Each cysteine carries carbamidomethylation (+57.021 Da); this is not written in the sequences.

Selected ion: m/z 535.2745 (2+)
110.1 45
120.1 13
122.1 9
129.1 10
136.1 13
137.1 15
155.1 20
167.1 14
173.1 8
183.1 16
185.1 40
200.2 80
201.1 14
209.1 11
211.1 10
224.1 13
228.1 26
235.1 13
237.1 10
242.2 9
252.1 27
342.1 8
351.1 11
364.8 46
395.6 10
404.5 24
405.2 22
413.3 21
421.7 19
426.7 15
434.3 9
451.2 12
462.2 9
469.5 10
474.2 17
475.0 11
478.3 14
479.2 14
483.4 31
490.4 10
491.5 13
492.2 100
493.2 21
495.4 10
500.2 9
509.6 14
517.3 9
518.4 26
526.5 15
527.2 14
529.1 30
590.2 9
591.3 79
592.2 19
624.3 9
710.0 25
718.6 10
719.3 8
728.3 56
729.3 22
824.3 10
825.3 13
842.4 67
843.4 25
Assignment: NLNHVSYGR(+10)
Match probability: 99%
Mods: a heavy SILAC label on R9
Theoretical neutral mass: 1068.5340 Da
Precursor mass error: +0.4 ppm
Share of listed intensity explained: 60%
Cleavages seen: 8 of 8
Measured neutral mass: 1068.534 Da
Order taken from the database: none
Assigned peaks: 185.1 y1 | 242.2 y2 | 405.2 y3 | 492.2 y4 | 591.3 y5 | 728.3 y6 | 364.8 y6^2+ | 842.4 y7 | 421.7 y7^2+ | 478.3 y8^2+ | 228.1 b2 | 342.1 b3 | 479.2 b4 | 167.1 y1-H2O | 224.1 y2-H2O | 474.2 y4-H2O | 825.3 y7-NH3 | 211.1 b2-NH3 | 462.2 b4-NH3 | 200.2 a2 | 110.1 Imm-H | 136.1 Imm-Y | 493.2 y4 isotope | 592.2 y5 isotope | 729.3 y6 isotope | 843.4 y7 isotope

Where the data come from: Sample origin: Homo sapiens. The instrument in this experiment was Orbitrap Fusion. Fragments were measured at unit resolution, so match them within 0.5 m/z.